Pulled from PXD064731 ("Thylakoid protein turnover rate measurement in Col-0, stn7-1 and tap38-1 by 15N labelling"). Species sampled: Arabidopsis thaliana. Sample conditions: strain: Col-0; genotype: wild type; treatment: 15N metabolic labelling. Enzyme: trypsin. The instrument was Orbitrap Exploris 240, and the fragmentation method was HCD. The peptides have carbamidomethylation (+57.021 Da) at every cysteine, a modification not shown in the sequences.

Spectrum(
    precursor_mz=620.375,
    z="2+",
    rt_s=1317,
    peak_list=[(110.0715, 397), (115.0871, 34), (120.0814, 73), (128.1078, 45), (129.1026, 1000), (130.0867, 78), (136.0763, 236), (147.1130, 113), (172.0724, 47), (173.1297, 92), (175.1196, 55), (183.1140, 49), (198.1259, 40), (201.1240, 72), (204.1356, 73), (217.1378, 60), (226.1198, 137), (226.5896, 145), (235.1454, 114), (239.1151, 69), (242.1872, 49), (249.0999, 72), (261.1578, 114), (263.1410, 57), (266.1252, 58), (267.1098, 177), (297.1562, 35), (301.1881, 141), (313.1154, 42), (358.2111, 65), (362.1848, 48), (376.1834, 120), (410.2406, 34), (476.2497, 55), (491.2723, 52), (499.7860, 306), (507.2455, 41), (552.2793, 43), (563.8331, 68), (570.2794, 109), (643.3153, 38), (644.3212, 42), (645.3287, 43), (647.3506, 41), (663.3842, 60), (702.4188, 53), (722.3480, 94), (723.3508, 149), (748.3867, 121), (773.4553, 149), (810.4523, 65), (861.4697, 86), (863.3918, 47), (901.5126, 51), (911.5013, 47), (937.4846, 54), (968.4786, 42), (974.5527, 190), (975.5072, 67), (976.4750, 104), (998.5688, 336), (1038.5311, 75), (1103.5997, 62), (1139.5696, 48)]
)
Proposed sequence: IKPQALLNQSK (prob. 0.99)
Monoisotopic mass: 1238.7347 Da; Bonds covered: 7 of 10; Source protein: Peptidyl-prolyl cis-trans isomerase CYP21-4 (CYP21-4, Q9C835); Residues: 4-14
Explained peaks:
y1-H2O	129.1026
y1-NH3	130.0867
y1	147.1130
b2	242.1872
b5-NH3++	261.1578
int(PQA)	297.1562
int(PQAL)	410.2406
y4	476.2497
y9-NH3++	491.2723
y9++	499.7860
y10++	563.8331
y6	702.4188
y7	773.4553
y8	901.5126
y9	998.5688